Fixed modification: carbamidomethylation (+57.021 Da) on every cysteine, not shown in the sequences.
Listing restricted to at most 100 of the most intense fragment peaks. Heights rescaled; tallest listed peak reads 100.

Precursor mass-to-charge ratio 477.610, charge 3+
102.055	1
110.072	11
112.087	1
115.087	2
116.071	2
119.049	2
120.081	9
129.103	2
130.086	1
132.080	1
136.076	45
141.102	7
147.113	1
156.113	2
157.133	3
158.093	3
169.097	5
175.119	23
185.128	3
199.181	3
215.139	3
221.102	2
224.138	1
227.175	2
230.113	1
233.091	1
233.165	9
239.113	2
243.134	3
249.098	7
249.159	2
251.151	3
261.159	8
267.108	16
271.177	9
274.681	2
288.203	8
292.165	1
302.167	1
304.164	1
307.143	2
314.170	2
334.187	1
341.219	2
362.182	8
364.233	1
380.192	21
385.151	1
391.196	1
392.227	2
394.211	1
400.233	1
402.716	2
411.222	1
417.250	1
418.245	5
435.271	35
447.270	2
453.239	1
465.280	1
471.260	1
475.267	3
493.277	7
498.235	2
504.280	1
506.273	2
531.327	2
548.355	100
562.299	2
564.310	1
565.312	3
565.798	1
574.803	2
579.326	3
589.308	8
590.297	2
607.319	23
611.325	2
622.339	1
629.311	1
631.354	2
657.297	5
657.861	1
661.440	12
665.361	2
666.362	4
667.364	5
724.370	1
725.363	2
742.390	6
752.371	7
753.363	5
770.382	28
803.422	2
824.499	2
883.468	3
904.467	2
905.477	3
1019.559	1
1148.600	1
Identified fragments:
y1 +R 175.119
y2 +L 288.203
y3 +F 435.271
y4 +I 548.355
y4 2+ 274.681
y5 +I 661.440
y6 +Y 824.499
b2 +EH 267.108
b3 +L 380.192
b4 +I 493.277
b5 +N 607.319
b5 2+ 304.164
b6 +Y 770.382
b7 +I 883.468
y1-NH3 158.093
y2-NH3 271.177
y3-NH3 418.245
y4-NH3 531.327
b2-H2O 249.098
b3-H2O 362.182
b4-H2O 475.267
b5-H2O 589.308
b5-NH3 590.297
b6-H2O 752.371
b6-NH3 753.363
a1 102.055
a2 239.113
a4 465.280
a5 579.326
a6 742.390
internal-LI-CO 199.181
internal-LI 227.175
internal-IF-CO 233.165
internal-HL 251.151
internal-IF 261.159
internal-LIN 341.219
internal-HLI 364.233
internal-INY 391.196
internal-LINY 504.280
imm(H) 110.072
imm(R-NH3) 112.087
imm(F) 120.081
imm(Y) 136.076
Top hit: EHLINYIIFLR (0.99)
Elemental formula: C69H107N17O16
Explained intensity: 80%
Bonds covered: 9 of 10
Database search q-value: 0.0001
Source protein: Transmembrane protein 41B (Tmem41b, Q8K1A5)
Position in protein: 195-205
Observed mass: 1429.808 Da

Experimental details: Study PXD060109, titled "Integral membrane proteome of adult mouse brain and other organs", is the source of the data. Taxon: Mus musculus. The sample: genotype: wild type; material: intestine; extract: integral membrane fraction (carbonate-extracted); time: adult. Protease used: trypsin.